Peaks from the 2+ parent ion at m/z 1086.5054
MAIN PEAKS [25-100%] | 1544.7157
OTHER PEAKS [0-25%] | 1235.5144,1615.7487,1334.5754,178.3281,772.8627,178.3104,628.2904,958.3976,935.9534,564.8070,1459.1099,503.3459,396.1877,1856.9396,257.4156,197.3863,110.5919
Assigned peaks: {"958.3976": "y6+", "1235.5144": "y8+ +YN", "1334.5754": "y9+ +V", "1544.7157": "y11+ +PI", "772.8627": "y11++", "1615.7487": "y12+ +A", "935.9534": "y15++ +PSA", "628.2904": "b7+"}
Matches:
  VDSPSAAPIVYNTYQC[Nethylmaleimide]YR [fairly high]
Modified residues: N-ethylmaleimide on C16
Chemical formula: C97H142N24O31S
Theoretical neutral mass: 2170.9994 Da
Precursor error: -1.4 ppm
Matched intensity: 73%
Cleavages seen: 6 of 17
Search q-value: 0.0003
Organism: Rhodotorula toruloides
Precursor neutral mass: 2170.996 Da
Order not fixed by the main ion series: V1-S3, P4-A6, P8-I9, Y11-N12, T13-R18

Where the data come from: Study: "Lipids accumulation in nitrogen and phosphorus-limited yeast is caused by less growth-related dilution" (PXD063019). Species listed for the study: Yarrowia lipolytica and Rhodotorula toruloides. The sample: strain: IFO0880; material: cells; method: label-free data-dependent acquisition, Orbitrap Fusion Lumos. Protein cleavage by trypsin. Fragmentation = HCD.